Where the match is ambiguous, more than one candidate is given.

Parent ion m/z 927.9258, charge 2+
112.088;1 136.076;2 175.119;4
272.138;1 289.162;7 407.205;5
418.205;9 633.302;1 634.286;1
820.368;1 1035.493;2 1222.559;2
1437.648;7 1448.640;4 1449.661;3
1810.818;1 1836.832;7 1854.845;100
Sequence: YSRPEMSAIWTDENR
Conf.: secure
Theoretical neutral mass: 1853.8366 Da
Precursor mass error: +0.2 ppm
Intensity explained: 93%
Bond coverage: 7 of 14
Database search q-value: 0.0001
From protein: Adenylosuccinate lyase (purB, P12047)
Protein's organism: Bacillus subtilis
Neutral mass: 1853.837 Da
Identified fragments: {"imm R-NH3": 112.088, "imm Y": 136.076, "y1": 175.119, "y2-NH3": 272.138, "y2": 289.162, "b3": 407.205, "y3": 418.205, "b5": 633.302, "y5": 634.286, "y6": 820.368, "b9": 1035.493, "y10": 1222.559, "b12": 1437.648, "y12": 1448.640, "precursor": 1854.845}

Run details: This one is from Bacillus subtilis subsp. subtilis str. 168. Conditions of this sample: strain: 168. Cleaved with trypsin. The mass spectrometer used for acquisition was Q Exactive.